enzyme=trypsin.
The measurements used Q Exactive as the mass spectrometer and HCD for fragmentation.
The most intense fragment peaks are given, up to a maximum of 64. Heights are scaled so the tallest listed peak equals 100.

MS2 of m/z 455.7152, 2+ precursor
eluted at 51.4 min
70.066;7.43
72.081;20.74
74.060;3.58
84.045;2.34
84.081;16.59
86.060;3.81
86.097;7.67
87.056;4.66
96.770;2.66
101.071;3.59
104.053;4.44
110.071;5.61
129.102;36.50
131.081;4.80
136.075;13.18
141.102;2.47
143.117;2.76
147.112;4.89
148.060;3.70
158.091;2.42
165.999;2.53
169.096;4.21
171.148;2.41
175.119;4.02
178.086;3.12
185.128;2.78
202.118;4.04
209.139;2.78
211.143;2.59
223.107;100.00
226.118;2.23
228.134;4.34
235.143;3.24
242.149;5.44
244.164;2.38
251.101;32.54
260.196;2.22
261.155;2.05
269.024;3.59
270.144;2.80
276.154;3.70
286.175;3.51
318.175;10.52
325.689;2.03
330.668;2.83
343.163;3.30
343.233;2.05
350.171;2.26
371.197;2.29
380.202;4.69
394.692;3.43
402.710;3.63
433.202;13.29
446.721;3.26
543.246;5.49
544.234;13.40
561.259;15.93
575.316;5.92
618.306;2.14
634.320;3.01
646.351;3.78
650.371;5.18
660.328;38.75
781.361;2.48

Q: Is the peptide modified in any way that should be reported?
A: No modification to report.

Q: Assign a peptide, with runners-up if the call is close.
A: SYVQDGNK [99%]

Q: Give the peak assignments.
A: 72.081 = immonium V, 84.045 = immonium Q-NH3, 84.081 = immonium K-NH3, 87.056 = immonium N, 101.071 = immonium Q, 129.102 = y1-H2O, 136.075 = immonium Y, 147.112 = y1, 223.107 = a2, 228.134 = int. VQ, 251.101 = b2, 261.155 = y2, 318.175 = y3, 330.668 = y6++, 350.171 = b3, 433.202 = y4, 543.246 = y5-H2O, 544.234 = y5-NH3, 561.259 = y5, 660.328 = y6